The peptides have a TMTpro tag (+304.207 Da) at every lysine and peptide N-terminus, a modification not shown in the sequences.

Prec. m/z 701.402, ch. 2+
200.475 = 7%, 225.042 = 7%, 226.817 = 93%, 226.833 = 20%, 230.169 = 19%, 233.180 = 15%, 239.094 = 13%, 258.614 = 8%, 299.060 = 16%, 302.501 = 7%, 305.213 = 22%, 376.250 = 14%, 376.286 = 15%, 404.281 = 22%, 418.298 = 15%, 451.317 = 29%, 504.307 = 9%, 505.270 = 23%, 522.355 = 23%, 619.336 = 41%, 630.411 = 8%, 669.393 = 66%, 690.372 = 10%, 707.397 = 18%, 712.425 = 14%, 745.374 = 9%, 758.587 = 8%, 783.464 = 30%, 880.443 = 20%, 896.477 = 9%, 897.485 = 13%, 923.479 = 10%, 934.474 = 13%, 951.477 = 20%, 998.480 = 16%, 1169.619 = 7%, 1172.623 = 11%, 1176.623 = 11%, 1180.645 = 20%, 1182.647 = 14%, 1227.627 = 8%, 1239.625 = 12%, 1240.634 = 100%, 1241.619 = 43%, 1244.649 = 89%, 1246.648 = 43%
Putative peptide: AQDAW(+3.99)AK 90%
Modifications: oxidation to kynurenine on W5 | Matched intensity: 26% | Bonds covered: 6 of 6 | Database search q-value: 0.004 | From protein: Probable acetyl-CoA acetyltransferase (Bd2095, Q6MLB9) | Protein positions: 186-192 | Protein's organism: Bdellovibrio bacteriovorus | Measured neutral mass: 1400.789 Da | Residues the ladder does not order: none
Peak identities: 451.32 [y1]; 522.36 [y2]; 712.43 [y3]; 783.46 [y4]; 376.25 [b1]; 504.31 [b2]; 619.34 [b3]; 690.37 [b4]; 880.44 [b5]; 951.48 [b6]; 505.27 [y6-17(2+)]; 923.48 [a6]; 305.21 [whole tag]

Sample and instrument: The protease here was trypsin. Instrument of acquisition: Orbitrap Fusion Lumos.